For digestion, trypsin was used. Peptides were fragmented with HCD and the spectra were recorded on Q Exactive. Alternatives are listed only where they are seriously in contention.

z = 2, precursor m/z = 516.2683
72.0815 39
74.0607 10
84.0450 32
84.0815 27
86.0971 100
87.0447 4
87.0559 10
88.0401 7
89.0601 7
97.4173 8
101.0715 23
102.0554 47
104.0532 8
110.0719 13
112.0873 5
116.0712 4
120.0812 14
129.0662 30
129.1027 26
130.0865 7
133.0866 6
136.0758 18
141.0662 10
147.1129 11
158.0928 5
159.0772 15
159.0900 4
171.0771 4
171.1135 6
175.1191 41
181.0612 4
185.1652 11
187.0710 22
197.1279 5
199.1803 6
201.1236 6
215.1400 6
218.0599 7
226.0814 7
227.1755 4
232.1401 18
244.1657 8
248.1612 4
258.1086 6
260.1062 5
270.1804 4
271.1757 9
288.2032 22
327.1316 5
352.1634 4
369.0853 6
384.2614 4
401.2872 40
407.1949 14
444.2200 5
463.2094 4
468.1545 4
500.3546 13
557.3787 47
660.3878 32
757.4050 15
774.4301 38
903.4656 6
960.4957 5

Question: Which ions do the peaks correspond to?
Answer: 72.0815 is Imm-V; 84.0450 is Imm-E-H2O; 86.0971 is Imm-L/I; 87.0559 is Imm-N; 101.0715 is a(2); 102.0554 is Imm-E; 112.0873 is Imm-R-NH3; 129.0662 is b(2); 158.0928 is y(1)-NH3; 159.0772 is GE-CO internal; 175.1191 is y(1); 187.0710 is GE internal; 199.1803 is LL-CO internal; 218.0599 is NC internal; 227.1755 is LL internal; 258.1086 is b(3); 260.1062 is CGV internal; 270.1804 is GVL internal; 271.1757 is y(2)-NH3; 288.2032 is y(2); 384.2614 is y(3)-NH3; 401.2872 is y(3); 500.3546 is y(4); 557.3787 is y(5); 660.3878 is y(6); 757.4050 is y(7)-NH3; 774.4301 is y(7); 903.4656 is y(8); 960.4957 is y(9)

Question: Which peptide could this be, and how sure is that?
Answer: AGENCGVLLR (0.99)

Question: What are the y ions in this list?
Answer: y1, y2, y3, y4, y5, y6, y7, y8 and y9.

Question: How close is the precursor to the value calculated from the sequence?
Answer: Theoretical m/z = 516.2688, thus error = -0.9 ppm.

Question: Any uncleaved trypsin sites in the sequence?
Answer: Missed sites: 0.